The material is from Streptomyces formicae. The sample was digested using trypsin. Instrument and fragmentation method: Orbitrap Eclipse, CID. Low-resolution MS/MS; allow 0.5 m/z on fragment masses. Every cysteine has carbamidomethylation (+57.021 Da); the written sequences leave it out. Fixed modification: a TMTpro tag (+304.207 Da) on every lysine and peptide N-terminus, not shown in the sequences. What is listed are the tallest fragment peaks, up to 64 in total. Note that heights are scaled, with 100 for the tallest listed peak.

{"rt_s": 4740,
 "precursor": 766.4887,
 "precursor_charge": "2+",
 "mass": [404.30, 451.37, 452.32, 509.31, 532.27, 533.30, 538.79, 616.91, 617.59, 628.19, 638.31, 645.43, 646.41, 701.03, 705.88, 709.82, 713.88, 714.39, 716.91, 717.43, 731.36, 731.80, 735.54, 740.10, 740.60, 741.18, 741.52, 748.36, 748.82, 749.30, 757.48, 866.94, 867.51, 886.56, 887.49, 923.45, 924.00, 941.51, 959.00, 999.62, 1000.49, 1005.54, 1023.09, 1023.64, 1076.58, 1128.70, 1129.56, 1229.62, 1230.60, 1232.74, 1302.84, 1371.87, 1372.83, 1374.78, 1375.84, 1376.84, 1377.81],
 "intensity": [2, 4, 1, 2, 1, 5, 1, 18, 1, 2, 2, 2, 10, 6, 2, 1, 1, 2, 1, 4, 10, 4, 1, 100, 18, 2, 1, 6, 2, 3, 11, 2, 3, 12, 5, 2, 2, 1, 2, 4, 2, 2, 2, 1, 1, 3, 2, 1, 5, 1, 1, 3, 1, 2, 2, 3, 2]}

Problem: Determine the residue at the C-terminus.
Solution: L/I, leucine or isoleucine.

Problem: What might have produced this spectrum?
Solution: VELPGKPAL [0.98]

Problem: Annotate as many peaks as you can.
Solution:
b1 404.30
b2 533.30
b6²⁺ 616.91
b3 646.41
b8²⁺ 701.03
precursor-H2O²⁺ 757.48
y6 886.56
y6+i 887.49
y7 999.62
y7+i 1000.49
y8 1128.70
y8+i 1129.56
b6 1232.74

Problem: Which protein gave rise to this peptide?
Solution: UDP-N-acetylglucosamine 1-carboxyvinyltransferase (murA, A0A291Q9L6), residues 438 to 446.

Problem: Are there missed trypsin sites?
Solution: It has none.

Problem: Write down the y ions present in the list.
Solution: y6, y7 and y8.

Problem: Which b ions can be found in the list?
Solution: b1, b2, b3, b6 and b8.